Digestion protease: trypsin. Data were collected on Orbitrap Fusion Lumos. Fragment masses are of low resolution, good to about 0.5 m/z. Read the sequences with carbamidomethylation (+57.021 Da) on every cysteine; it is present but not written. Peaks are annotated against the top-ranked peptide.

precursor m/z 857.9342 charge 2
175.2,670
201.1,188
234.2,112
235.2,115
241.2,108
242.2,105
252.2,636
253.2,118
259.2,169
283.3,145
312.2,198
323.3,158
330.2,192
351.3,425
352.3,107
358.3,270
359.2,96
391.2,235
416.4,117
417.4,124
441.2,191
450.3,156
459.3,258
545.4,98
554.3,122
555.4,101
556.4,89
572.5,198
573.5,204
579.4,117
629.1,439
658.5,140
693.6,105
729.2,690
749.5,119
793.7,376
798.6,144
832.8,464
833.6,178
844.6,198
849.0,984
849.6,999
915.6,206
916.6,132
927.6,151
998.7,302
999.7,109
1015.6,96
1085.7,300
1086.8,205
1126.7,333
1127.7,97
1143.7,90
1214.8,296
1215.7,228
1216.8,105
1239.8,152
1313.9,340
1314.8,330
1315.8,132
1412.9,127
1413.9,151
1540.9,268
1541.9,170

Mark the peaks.
ion	m/z
p-H2O²⁺	849.0
y12²⁺	729.2
y1	175.2
y10²⁺	629.1
y13²⁺	793.7
y9-NH3	1126.7
y8-NH3	998.7
b13	1540.9
b4	459.3
y4	573.5
b3-H2O	312.2
b5 or y9²⁺	572.5
b3	330.2
b4-H2O	441.2
b13 iso1	1541.9
b2	259.2
y10-NH3	1239.8
y7-NH3	927.6
y6-NH3	798.6
y3	417.4
b5-H2O	554.3
y8-NH3 iso1	999.7
b2-H2O	241.2
y11²⁺	693.6
y9-NH3 iso1	1127.7
y8	1015.6
y9	1143.7

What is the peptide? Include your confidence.
EEAEIQAELERLER (confidence 99%)

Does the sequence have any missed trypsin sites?
1 altogether: after R11.

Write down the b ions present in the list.
b2, b3, b4 and b13.